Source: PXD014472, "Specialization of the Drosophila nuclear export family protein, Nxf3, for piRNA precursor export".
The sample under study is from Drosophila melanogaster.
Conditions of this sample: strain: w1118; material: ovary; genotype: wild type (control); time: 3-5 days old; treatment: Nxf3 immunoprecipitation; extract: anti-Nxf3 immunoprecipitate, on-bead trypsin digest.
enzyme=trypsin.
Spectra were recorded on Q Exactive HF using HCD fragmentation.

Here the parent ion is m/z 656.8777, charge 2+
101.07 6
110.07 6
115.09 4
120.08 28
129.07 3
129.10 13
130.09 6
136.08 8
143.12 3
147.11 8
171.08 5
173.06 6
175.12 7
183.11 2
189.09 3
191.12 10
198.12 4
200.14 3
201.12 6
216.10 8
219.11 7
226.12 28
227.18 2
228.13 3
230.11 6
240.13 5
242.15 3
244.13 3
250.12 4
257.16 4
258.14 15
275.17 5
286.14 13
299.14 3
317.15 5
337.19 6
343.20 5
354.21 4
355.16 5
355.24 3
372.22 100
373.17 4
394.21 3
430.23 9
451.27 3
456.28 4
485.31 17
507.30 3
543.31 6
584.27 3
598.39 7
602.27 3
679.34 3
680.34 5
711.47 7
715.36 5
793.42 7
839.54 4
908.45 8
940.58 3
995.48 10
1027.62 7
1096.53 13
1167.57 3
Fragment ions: 101.07 imm Q; 129.10 y(1)-H2O; 130.09 y(1)-NH3; 147.11 y(1); 171.08 int(ST-H2O); 173.06 b(2); 183.11 int(LS-H2O); 189.09 int(ST); 198.12 int(PQ-CO); 201.12 int(LS); 226.12 int(PQ); 227.18 int(II); 230.11 int(TQ); 242.15 int(QI); 257.16 y(2)-H2O; 258.14 a(3); 275.17 y(2); 286.14 b(3); 299.14 int(STQ-H2O); 317.15 int(STQ); 343.20 int(TQI); 354.21 y(3)-H2O; 355.16 b(4)-H2O; 355.24 int(QII); 372.22 y(3); 373.17 b(4); 430.23 int(LSTQ); 456.28 int(TQII); 485.31 y(4); 584.27 b(6)-H2O; 598.39 y(5); 602.27 b(6); 711.47 y(6); 715.36 b(7); 839.54 y(7); 940.58 y(8); 1027.62 y(9)
Best candidate: DGLSTQIIIPQK (99%)
Chemical formula: C58H101N15O19 | Theoretical neutral mass: 1311.7398 Da | Bond coverage: 10 of 11 | Protein match: Rab GDP dissociation inhibitor (Gdi, Q24349) | Precursor neutral mass: 1311.741 Da | Order not fixed by the main ion series: D1-G2